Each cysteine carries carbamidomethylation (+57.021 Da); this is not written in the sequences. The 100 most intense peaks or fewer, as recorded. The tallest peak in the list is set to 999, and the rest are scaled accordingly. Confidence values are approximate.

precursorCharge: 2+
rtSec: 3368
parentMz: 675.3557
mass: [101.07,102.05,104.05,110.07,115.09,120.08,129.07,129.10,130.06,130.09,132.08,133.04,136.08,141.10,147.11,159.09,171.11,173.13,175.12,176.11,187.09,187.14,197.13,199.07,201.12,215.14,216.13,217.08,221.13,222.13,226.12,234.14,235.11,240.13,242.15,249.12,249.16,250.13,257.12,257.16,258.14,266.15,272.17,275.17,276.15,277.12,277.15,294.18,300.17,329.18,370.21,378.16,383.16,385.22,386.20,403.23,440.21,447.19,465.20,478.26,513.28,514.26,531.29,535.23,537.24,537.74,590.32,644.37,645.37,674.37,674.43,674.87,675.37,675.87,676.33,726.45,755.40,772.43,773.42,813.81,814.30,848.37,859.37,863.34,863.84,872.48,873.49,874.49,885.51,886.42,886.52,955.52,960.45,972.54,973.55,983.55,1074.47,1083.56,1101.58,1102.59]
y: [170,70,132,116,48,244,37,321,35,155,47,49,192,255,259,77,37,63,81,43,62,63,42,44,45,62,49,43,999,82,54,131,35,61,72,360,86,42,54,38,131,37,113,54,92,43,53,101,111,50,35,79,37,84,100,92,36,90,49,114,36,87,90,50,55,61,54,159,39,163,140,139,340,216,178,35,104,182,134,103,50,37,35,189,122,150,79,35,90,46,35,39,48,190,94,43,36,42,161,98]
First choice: TFESIQLQQQK (0.99)
PTMs: none
Formula: C59H96N16O20
Monoisotopic mass: 1348.6987 Da
Explained intensity: 52%
Source protein: RILP-like protein 2 (rilp, A0A671XL02)
Protein positions: 86-96
Organism: Sparus aurata
Measured neutral mass: 1348.697 Da
Order taken from the database: T1-F2
Fragment matches: 221.13: a2, 249.12: b2, 129.10: y1-H2O, 147.11: y1, 120.08: immonium F, 972.54: y8, 772.43: y6, 101.07: immonium Q, 1101.58: y9, 644.37: y5, 130.09: y1-NH3, 258.14: y2-NH3, 478.26: y8-NH3(2+), 755.40: y6-NH3, 386.20: y3-NH3, 1102.59: y9 M+1, 973.55: y8 M+1, 403.23: y3, 447.19: b4-H2O, 531.29: y4, 885.51: y7, 514.26: y4-NH3, 385.22: y3-H2O, 222.13: a2 M+1, 378.16: b3, 242.15: internal IQ, 102.05: immonium E, 173.13: internal SI-CO, 257.12: internal QQ, 275.17: y2, 329.18: internal SIQ, 465.20: b4, 201.12: internal SI, 199.07: internal ES-H2O, 277.12: internal FE, 217.08: internal ES, 1083.56: y9-H2O, 250.13: b2 M+1, 955.52: y8-NH3, 645.37: y5 M+1, 257.16: y2-H2O, 513.28: y4-H2O, 370.21: internal QLQ, 886.52: y7 M+1

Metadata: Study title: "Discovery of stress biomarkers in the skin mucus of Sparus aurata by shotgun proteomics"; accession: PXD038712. Sample from Sparus aurata. Experimental condition: material: skin mucus; treatment: hypoxia. The proteins had been digested by trypsin. The peptides were measured on Q Exactive.